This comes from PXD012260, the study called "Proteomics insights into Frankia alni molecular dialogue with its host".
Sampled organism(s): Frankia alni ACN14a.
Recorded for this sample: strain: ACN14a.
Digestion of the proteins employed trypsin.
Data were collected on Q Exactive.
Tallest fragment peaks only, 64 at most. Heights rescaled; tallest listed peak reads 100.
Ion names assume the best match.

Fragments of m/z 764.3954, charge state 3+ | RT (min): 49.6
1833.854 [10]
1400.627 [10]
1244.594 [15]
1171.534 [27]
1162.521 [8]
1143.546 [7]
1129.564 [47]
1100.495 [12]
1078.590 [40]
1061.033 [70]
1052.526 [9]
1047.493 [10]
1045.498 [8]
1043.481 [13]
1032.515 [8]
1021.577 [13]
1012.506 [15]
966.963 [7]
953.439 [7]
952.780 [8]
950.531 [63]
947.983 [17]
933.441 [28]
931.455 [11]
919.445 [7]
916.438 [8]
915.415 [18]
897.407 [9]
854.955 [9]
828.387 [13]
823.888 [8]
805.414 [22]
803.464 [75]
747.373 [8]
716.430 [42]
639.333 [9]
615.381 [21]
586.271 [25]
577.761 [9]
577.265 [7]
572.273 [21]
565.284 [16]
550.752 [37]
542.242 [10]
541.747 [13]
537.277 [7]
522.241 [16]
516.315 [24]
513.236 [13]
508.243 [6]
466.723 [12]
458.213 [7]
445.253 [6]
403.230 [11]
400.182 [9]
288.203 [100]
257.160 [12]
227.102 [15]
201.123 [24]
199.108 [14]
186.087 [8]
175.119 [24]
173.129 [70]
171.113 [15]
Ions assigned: 171.11 = b2 | 173.13 = internal TV-CO | 175.12 = y1 | 186.09 = internal QG | 199.11 = internal PE-CO | 201.12 = internal TV | 227.10 = internal PE | 288.20 = y2 | 403.23 = y3 | 516.32 = y4 | 615.38 = y5 | 716.43 = y6 | 803.46 = y7 | 854.96 = y16++ | 947.98 = y18++ | 950.53 = y8 | 1012.51 = y19++ | 1021.58 = y9 | 1052.53 = y20-NH3++ | 1061.03 = y20++ | 1078.59 = y10
Candidate peptides: {"AVPEADRTSASQGAFSTVLDLR": "near certain, 99%"}
Formula: C97H159N29O35; Explained intensity: 55%; Bond coverage: 14 of 21; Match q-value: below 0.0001; Protein match: High-affinity branched chain amino acid ABC transporter, amino acid-binding protein (FRAAL0792, Q0RSK1); Organism: Frankia alni; Observed mass: 2290.164 Da; Order not fixed by the main ion series: A1-V2, A5-D6, R7-Q12